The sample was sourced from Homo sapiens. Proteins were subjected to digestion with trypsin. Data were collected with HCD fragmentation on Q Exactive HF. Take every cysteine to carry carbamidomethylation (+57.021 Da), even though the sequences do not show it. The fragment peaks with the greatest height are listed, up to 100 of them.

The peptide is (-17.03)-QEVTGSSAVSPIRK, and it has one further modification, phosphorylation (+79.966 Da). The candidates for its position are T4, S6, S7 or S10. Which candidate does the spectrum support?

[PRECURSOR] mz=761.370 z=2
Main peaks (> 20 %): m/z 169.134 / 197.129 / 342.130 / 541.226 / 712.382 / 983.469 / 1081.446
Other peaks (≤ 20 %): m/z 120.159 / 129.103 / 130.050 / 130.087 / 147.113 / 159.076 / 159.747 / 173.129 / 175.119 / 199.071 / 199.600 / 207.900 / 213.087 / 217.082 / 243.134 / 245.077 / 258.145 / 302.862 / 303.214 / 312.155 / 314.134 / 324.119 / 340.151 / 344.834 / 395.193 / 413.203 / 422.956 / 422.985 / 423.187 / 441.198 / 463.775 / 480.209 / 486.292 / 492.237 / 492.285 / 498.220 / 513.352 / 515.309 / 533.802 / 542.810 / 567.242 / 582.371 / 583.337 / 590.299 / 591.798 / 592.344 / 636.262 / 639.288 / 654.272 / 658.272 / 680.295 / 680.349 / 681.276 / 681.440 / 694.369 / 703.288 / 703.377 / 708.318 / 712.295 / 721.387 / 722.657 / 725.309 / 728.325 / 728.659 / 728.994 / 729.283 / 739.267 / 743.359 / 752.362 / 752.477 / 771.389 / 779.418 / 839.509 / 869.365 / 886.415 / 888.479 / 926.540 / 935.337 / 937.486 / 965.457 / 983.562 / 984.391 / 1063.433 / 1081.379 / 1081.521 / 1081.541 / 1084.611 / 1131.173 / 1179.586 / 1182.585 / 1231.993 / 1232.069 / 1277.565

When tested against y_5 at 680.349 and y_6 at 779.418, the placement at S10 holds and the placement at S7 does not. Checked against y_5 at 680.349, y_6 at 779.418 and y_8 at 937.486: S10 fits, no fit for S6. With the modification on S10 there is a fit to b_4 at 441.198, y_5 at 680.349 and y_8 at 937.486; with it on T4 there is not. With the modification at S10, the peptide reads (-17.03)-QEVTGSSAVS(+79.97)PIRK.

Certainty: 99%
Labelled peaks:
mz,ion
129.10,y_1-H2O
130.09,y_1-NH3
147.11,y_1
213.09,a_2
258.15,internal VTG
303.21,y_2
312.16,a_3
340.15,b_3
413.20,a_4
423.19,b_4-H2O
441.20,b_4
463.78,y_9-H3PO4²⁺
480.21,b_5-H2O
492.29,y_10-H3PO4²⁺
498.22,b_5
513.35,y_4
542.81,y_11-H3PO4²⁺
567.24,b_6-H2O
582.37,y_5-H3PO4
591.80,y_11²⁺
592.34,y_12-H3PO4²⁺
654.27,b_7-H2O
680.35,y_5
681.44,y_6-H3PO4
712.38,parent-H3PO4²⁺
725.31,b_8-H2O
752.36,parent-H2O²⁺
752.48,y_7-H3PO4
779.42,y_6
839.51,y_8-H3PO4
926.54,y_9-H3PO4
937.49,y_8
983.56,y_10-H3PO4
1081.54,y_10
1084.61,y_11-H3PO4
1182.59,y_11